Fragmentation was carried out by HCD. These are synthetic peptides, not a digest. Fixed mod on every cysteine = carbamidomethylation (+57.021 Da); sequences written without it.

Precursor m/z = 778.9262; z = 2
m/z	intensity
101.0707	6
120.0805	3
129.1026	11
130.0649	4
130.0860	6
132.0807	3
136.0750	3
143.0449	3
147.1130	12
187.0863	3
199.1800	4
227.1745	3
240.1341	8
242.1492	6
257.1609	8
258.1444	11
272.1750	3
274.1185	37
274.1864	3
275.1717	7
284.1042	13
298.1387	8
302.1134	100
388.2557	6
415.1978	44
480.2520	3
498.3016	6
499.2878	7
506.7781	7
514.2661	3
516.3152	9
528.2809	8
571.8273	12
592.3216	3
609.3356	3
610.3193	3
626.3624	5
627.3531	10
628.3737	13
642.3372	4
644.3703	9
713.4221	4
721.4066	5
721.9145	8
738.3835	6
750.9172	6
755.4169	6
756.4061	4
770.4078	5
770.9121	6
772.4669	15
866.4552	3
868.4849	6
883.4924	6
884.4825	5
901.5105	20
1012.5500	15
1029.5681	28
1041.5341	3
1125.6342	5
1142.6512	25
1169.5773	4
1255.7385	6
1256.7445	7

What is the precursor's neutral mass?
1555.838 Da, where the mass equals 2 times (m/z − 1.00728).

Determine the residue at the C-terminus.
The residue is lysine (K).

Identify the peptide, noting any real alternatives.
1) DWLLQEKQQLQK	0.99

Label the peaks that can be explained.
  101.0707 immonium Q
  129.1026 y1-H2O
  130.0860 y1-NH3
  147.1130 y1
  199.1800 int. LL-CO
  227.1745 int. LL
  242.1492 int. LQ
  257.1609 y2-H2O
  258.1444 y2-NH3
  274.1185 a2
  275.1717 y2
  284.1042 b2-H2O
  302.1134 b2
  388.2557 y3
  415.1978 b3
  498.3016 y4-H2O
  499.2878 y4-NH3
  506.7781 y8-NH3^2
  516.3152 y4
  528.2809 b4
  571.8273 y9^2
  628.3737 y10^2
  644.3703 y5
  721.4066 y11^2
  721.9145 y11^2 iso1
  770.4078 parent-NH3^2
  770.9121 parent-NH3^2 iso1
  772.4669 y6
  883.4924 y7-H2O
  884.4825 y7-NH3
  901.5105 y7
  1012.5500 y8-NH3
  1029.5681 y8
  1041.5341 b8
  1125.6342 y9-NH3
  1142.6512 y9
  1255.7385 y10
  1256.7445 y10 iso1

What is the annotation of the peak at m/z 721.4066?
The peak at m/z 721.4066 is the ion y11^2, which here means the last 11 residues (WLLQEKQQLQK), charge 2+.

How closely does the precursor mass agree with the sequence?
The calculated value is m/z 778.9252, and the resulting error is +1.3 ppm.

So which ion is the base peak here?
The peak at m/z 302.1134 is the ion b2, which here means the first 2 residues (DW), charge 1+.